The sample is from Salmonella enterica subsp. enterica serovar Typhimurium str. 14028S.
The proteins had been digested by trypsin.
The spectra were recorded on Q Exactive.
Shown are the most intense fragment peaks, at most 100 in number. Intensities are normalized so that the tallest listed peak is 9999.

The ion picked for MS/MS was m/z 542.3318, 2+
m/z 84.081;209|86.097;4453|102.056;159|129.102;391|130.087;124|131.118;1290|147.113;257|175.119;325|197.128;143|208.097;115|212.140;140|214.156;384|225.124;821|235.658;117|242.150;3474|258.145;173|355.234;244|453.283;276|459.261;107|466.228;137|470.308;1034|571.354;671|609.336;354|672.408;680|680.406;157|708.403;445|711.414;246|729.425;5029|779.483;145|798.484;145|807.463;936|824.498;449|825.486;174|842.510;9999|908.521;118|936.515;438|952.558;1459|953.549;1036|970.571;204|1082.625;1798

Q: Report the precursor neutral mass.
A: 1082.649 Da, the result of (m/z minus 1.00728) times 2.

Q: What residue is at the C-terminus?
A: It is arginine (R).

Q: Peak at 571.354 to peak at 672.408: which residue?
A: The gap amounts to 101.054; the matching residue is threonine (T) at residue mass 101.048.

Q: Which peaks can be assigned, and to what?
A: 175.119 = y(1), 470.308 = y(4), 571.354 = y(5), 672.408 = y(6), 729.425 = y(7), 842.510 = y(8), 970.571 = y(9), 242.150 = b(2), 355.234 = b(3), 453.283 = y(4)-NH3, 824.498 = y(8)-H2O, 825.486 = y(8)-NH3, 952.558 = y(9)-H2O, 953.549 = y(9)-NH3, 225.124 = b(2)-NH3, 214.156 = a(2), 197.128 = internal PV, 86.097 = immonium L/I

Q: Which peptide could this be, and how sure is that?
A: IQLGTTPVVR 99%